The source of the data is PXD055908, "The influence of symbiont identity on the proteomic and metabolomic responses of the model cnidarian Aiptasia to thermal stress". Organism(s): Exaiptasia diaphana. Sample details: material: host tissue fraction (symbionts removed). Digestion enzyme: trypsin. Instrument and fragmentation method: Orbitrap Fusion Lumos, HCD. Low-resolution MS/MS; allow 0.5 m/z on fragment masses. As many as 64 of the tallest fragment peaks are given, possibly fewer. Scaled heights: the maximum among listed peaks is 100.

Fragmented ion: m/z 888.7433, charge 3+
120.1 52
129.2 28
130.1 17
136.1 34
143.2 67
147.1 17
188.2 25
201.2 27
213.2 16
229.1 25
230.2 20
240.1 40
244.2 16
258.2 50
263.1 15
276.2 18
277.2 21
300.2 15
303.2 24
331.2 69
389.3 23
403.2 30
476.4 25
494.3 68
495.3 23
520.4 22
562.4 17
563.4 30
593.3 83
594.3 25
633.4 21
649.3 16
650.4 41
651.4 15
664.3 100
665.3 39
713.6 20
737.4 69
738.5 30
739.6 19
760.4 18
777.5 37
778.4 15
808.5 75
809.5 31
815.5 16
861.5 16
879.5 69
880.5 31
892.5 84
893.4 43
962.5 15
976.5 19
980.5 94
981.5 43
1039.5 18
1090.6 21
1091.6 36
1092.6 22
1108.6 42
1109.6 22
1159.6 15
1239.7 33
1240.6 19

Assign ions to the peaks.
b5 664.3, y10 980.5, b7 892.5, b4 593.3, y8 808.5, b2 331.2, y7 737.4, y9 879.5, b3 494.3, a1 143.2, immonium F 120.1, y10+i 981.5, y11 1108.6, y6 650.4, b5+i 665.3, b6 777.5, immonium Y 136.1, y12 1239.7, y9+i 880.5, y8+i 809.5, y5 563.4, y7+i 738.5, y1-H2O 129.2, y4 476.4, b4+i 594.3, a2 303.2, b3+i 495.3, y3 389.3, b8²⁺ 520.4, y11+i 1109.6, y11-H2O 1090.6, y6-NH3 633.4, b11²⁺ 713.6, y12+i 1240.6, b8 1039.5, y2 276.2, y1 147.1, y9-H2O 861.5, y10-H2O 962.5, b6+i 778.4, y6+i 651.4

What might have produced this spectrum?
(cam)-LC(cam)YVALDFEQEMQTAASSSSLEK 90%

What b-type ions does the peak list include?
b2, b3, b4, b5, b6, b7, b8 and b11.

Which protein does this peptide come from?
Beta-actin (A0A913Y9Z4), residues 217 to 239 (shared; other genes: 1).

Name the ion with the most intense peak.
m/z 664.3 is b5: the first 5 residues (LCYVA), charge 1+.